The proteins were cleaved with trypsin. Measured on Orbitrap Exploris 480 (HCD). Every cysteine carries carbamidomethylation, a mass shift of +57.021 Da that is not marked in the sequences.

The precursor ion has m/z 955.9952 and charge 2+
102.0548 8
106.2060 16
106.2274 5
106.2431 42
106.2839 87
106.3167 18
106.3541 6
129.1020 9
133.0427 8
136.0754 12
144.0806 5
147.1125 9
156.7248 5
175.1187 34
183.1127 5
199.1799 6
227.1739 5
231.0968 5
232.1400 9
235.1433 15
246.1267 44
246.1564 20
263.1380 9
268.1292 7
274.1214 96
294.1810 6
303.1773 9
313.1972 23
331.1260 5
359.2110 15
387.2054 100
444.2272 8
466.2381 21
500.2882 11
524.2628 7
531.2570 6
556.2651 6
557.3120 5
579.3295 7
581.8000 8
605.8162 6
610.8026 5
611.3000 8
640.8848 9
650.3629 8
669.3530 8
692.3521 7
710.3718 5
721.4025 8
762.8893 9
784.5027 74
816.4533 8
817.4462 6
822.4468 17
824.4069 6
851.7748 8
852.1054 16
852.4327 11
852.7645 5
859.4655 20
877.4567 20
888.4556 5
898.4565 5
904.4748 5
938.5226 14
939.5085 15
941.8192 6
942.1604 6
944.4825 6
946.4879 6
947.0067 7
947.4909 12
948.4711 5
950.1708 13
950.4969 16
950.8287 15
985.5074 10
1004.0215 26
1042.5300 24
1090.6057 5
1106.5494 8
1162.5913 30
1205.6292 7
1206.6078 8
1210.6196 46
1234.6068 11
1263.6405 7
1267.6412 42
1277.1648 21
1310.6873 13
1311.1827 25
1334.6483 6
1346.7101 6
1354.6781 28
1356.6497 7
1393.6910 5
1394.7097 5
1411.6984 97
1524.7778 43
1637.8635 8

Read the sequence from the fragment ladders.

Converting the precursor at m/z 955.9952 (2+) to neutral mass gives 1909.976 Da.

With water plus a proton (19.018) as the starting point, the y ladder from the C-terminus reads:
y1 175.1187: +156.1009 = R
y2 232.1400: +57.0213 = G
y3 303.1773: +71.0373 = A
y4 466.2381: +163.0608 = Y
y5 579.3295: +113.0914 = L/I
y6 650.3629: +71.0334 = A
y7 721.4025: +71.0396 = A
y8 822.4468: +101.0443 = T
y9 985.5074: +163.0606 = Y
y10 1042.5300: +57.0226 = G
y12 1210.6196: +168.0896 = possibly A + P (order not shown)
y13 1267.6412: +57.0216 = G
y14 1354.6781: +87.0369 = S
y15 1411.6984: +57.0203 = G
y16 1524.7778: +113.0794 = L/I
y17 1637.8635: +113.0857 = L/I
Spacing between the final y ion and MH+: 273.12 = possibly C(+57.02) + L/I, or S + W (order not shown)

b series from the N-terminal end, starting value H+ (1.007):
b2 274.1214: +273.1141 = possibly C(+57.02) + L/I, or S + W (order not shown)
b3 387.2054: +113.0840 = L/I
b4 500.2882: +113.0828 = L/I
b5 557.3120: +57.0238 = G

These singly charged ions give only part of the sequence: <273.1141>LLGSG<168.0896>GYTAALYAGR. L is written for L/I.

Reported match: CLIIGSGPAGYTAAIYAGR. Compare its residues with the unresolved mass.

- C[Carbamidomethyl]L: calculated 273.115, observed 273.1141
- PA: calculated 168.090, observed 168.0896
Calculated mass 1909.972 Da; observed 1909.976 Da.

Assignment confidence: confident
Fragment assignments: {"a1": 133.0427, "imm(Y)": 136.0754, "y1": 175.1187, "int. LI-CO": 199.1799, "int. LI": 227.1739, "y2": 232.1400, "a2": 246.1267, "b2": 274.1214, "y3": 303.1773, "a3": 359.2110, "b3": 387.2054, "y4": 466.2381, "b4": 500.2882, "b5": 557.3120, "y5": 579.3295, "y12++": 605.8162, "y6": 650.3629, "y7": 721.4025, "y16++": 762.8893, "y8": 822.4468, "y9": 985.5074, "y10": 1042.5300, "y12": 1210.6196, "y13": 1267.6412, "y14": 1354.6781, "y15-H2O": 1393.6910, "y15": 1411.6984, "y16": 1524.7778, "y17": 1637.8635}